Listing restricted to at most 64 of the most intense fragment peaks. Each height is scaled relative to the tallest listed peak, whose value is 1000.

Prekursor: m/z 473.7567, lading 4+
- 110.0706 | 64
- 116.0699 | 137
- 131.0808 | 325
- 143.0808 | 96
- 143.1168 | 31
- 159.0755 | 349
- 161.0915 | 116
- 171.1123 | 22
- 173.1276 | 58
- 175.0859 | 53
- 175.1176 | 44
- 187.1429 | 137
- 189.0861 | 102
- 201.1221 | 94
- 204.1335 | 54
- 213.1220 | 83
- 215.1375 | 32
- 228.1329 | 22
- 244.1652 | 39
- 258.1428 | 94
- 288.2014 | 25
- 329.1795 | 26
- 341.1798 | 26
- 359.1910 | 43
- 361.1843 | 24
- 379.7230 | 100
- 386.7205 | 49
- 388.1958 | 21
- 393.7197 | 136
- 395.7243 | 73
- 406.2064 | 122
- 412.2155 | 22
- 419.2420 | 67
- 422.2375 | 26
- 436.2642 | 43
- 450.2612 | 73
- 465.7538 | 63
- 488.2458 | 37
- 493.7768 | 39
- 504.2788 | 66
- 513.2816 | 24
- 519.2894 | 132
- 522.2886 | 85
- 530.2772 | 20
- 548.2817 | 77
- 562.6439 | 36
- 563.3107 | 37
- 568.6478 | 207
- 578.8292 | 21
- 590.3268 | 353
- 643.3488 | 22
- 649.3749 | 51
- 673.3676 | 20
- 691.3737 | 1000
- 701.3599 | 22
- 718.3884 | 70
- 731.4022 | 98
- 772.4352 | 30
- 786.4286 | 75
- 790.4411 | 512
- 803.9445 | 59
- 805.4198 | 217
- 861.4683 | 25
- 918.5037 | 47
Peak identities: y1 (175.1176), y2 (288.2014), y3 (419.2420), y4 (548.2817), y6 (718.3884), y7 (805.4198), y8 (918.5037), y14^2 (803.9445), y15^3 (568.6478), b2 (189.0861), y4-18 (530.2772), y6-17 (701.3599), a2 (161.0915), a3 (258.1428), PGLRPQ internal (649.3749), imm. H (110.0706)
Best match: STPGLRPQHLSGLEMIR (confidence 99%)
Theoretical neutral mass: 1891.0098 Da; Precursor mass error: -6.4 ppm; Share of listed intensity explained: 20%; Protein: RNA 3'-terminal phosphate cyclase (RTCA, O00442); Location: 44-60; Organism: Homo sapiens; Residues whose order the peaks leave open: S1-T2, G4-H9, G12-L13

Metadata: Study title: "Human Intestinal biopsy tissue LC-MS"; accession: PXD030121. The sample originates from Homo sapiens. Experimental condition: material: colon biopsy tissue; clinical group: severe ulcerative colitis; treatment: none (no infliximab history). Peptides were generated by digestion with trypsin. MS instrument: Orbitrap Exploris 480 | fragmentation: HCD.